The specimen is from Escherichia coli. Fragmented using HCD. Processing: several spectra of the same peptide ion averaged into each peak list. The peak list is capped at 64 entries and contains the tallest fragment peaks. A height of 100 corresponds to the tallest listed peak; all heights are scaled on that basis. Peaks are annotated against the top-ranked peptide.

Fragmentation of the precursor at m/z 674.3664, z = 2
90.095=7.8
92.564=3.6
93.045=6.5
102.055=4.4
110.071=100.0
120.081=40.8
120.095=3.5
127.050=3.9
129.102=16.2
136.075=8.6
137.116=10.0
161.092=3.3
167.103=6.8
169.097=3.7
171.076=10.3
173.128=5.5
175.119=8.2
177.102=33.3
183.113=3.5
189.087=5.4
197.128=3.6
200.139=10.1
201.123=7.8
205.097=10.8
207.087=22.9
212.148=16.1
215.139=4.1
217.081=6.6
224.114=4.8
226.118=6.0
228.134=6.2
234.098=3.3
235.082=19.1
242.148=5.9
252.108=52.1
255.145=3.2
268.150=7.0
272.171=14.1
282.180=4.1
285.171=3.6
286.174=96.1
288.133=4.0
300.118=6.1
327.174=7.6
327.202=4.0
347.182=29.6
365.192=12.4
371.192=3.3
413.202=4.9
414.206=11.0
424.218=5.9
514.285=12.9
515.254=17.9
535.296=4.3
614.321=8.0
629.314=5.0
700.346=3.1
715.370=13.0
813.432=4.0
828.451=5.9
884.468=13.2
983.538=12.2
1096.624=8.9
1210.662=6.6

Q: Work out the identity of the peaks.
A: 286.174 = y2 +TR[+10.0083]; 514.285 = y4 +ID; 629.314 = y5 +D; 700.346 = y6 +A; 813.432 = y7 +I; 884.468 = y8 +A; 983.538 = y9 +V; 1096.624 = y10 +I; 1210.662 = y11 +N; 252.108 = b2 +HN; 365.192 = b3 +I; 535.296 = b5 +VA; 234.098 = b2-H2O; 235.082 = b2-NH3; 347.182 = b3-H2O; 224.114 = a2; 189.087 = DT-CO internal; 200.139 = NI-CO internal; 217.081 = DT internal; 228.134 = NI internal; 327.202 = NIV internal; 371.192 = AIAD internal; 110.071 = immonium H

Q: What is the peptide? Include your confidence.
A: HNIVAIADIDTR[+10.0083] (99%)

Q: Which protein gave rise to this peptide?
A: Carbamoyl phosphate synthase small chain (carA, P0A6F1), residues 105 to 116.

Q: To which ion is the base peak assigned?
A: m/z 110.071 is assigned as immonium H, that is, the immonium ion of histidine.